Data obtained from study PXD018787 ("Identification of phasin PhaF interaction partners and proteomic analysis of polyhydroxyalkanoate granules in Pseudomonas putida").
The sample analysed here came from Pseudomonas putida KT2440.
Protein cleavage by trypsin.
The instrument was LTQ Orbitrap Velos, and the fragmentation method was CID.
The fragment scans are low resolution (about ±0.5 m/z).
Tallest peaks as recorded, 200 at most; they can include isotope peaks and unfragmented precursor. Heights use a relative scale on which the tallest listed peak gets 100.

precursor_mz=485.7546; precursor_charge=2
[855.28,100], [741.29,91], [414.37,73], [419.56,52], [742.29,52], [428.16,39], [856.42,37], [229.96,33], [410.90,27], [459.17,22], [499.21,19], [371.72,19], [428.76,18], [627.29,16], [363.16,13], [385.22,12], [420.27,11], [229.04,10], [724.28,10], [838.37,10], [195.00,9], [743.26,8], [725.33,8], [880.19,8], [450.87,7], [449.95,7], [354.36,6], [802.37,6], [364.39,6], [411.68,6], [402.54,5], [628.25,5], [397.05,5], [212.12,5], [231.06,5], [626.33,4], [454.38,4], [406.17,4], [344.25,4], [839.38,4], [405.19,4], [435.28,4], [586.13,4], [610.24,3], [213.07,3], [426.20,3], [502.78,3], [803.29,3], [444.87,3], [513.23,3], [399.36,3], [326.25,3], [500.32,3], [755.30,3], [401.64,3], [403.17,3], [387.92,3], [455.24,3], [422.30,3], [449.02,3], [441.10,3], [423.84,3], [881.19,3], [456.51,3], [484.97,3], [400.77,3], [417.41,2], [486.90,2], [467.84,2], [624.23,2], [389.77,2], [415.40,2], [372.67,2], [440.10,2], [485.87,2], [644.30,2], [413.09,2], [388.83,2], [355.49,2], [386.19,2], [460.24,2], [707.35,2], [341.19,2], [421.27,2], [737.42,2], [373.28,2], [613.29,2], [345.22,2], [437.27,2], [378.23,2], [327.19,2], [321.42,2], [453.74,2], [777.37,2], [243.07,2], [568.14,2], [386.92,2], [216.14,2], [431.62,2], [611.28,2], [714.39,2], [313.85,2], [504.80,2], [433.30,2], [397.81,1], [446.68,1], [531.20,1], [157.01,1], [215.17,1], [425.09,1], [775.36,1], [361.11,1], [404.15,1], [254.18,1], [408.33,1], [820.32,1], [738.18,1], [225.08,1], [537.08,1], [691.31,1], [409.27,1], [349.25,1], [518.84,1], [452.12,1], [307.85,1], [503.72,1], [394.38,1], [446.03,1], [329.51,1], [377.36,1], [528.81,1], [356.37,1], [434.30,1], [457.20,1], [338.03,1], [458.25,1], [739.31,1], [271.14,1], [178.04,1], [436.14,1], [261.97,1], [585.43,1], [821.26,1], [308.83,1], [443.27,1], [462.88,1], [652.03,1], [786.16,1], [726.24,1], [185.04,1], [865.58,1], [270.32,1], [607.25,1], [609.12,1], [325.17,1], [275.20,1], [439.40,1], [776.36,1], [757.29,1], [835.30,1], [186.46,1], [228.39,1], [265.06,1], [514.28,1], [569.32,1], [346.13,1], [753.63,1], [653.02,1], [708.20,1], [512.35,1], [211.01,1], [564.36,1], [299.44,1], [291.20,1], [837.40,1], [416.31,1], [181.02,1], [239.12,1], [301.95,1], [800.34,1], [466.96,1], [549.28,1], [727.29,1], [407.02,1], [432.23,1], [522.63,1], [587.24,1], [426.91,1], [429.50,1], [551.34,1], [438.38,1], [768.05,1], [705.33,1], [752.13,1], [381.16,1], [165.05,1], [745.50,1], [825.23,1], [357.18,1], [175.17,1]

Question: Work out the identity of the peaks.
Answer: y2 (229.04); y3 (385.22); y4 (499.21); y5 (627.29); y6 (741.29); b2 (229.96); b5 (586.13); b7 (855.28); b7++ (428.16); y5-NH3 (610.24); b7-NH3 (838.37); b6-H2O or y6-NH3 (724.28); y3 isotope (386.19); y4 isotope (500.32); b5 isotope (587.24); y5-NH3 isotope (611.28); y5 isotope (628.25); b7-NH3 isotope (839.38); b7 isotope (856.42)

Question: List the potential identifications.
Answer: TQNQNRLP
Match probability: 0.99

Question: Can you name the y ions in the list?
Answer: y2, y3, y4, y5 and y6.

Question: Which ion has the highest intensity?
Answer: That's b7 at m/z 855.28, in other words the first 7 residues (TQNQNRL), charge 1+.